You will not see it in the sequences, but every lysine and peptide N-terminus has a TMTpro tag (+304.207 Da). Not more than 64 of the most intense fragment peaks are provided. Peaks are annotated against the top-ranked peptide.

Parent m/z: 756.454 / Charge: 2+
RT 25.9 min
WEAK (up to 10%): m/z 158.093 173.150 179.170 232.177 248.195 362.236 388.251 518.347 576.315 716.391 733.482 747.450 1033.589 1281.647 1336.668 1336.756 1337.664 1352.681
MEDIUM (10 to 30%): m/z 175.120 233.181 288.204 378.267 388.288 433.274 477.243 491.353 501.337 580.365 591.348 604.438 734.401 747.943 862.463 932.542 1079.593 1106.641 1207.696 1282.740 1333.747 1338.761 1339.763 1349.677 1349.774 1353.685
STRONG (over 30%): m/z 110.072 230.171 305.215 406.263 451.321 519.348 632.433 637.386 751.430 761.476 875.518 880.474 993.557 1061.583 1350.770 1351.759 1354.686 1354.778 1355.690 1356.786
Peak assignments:
y1 +K: 451.321
y2 +E: 580.365
y3 +G: 637.386
y4 +N: 751.430
y5 +E: 880.474
y6 +I: 993.557
y7 +L: 1106.641
b1 +T: 406.263
b2 +L: 519.348
b3 +I: 632.433
b4 +E: 761.476
b5 +N: 875.518
b6 +G: 932.542
b7 +E: 1061.583
y4-NH3: 734.401
y5-H2O: 862.463
b2-H2O: 501.337
a1: 378.267
a2: 491.353
a3: 604.438
a4: 733.482
a7: 1033.589
parent-H2O 2+: 747.450
parent-NH3 2+: 747.943
intact tag: 305.215
Proposed sequence: TLIENGEK (almost certain)
PTMs: only the fixed ones
Chemical formula: C54[13C]14H116N12[15N]4O21
Monoisotopic mass: 1510.8852 Da
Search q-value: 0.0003
Protein match: Nuclear pore glycoprotein p62 (Nup62, Q63850)
Species: Mus musculus

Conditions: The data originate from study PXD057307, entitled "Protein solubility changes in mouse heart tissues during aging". The sample was taken from Mus musculus. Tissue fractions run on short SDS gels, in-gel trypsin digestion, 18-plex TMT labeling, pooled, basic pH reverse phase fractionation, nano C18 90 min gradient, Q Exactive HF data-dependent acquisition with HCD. The protein sample was treated with trypsin for digestion. Acquisition: HCD on Q Exactive HF.